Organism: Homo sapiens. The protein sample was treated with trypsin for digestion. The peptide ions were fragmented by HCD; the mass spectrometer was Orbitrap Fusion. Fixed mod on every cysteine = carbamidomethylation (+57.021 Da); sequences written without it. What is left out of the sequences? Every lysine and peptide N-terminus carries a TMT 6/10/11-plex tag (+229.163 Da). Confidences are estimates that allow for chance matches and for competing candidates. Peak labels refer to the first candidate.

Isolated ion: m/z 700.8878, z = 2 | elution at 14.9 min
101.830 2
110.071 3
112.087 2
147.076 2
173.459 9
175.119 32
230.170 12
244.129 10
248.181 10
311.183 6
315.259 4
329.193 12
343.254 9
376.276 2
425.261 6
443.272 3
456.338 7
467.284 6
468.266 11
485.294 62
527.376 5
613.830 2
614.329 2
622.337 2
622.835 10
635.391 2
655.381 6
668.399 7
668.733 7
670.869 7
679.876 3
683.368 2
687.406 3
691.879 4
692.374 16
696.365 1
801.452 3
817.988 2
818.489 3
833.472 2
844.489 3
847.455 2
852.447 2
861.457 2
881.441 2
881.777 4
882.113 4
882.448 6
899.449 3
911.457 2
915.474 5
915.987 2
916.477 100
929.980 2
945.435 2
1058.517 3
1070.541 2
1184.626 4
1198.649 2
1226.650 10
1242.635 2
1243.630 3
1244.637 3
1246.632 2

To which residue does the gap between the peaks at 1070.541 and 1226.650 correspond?
The gap amounts to 156.109; the matching residue is arginine (R) at residue mass 156.101.

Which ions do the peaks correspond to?
175.119 y1; 485.294 y4; 945.435 y8; 1058.517 y9; 343.254 b1; 456.338 b2; 527.376 b3; 687.406 b4; 801.452 b5; 916.477 b6; 1070.541 b8; 1226.650 b9; 613.830 b9++; 467.284 y4-H2O; 468.266 y4-NH3; 899.449 b6-NH3; 315.259 a1; 1198.649 a9; 691.879 precursor-H2O++; 692.374 precursor-NH3++; 311.183 int. PGR; 112.087 imm. R-NH3; 230.170 tag ion; 614.329 b9++ isotope

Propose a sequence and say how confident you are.
ILACNDPGRR
Certainty: 0.99
Not ruled out: none

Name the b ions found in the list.
b1, b2, b3, b4, b5, b6, b8 and b9.

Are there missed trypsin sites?
After R9; 1 in total.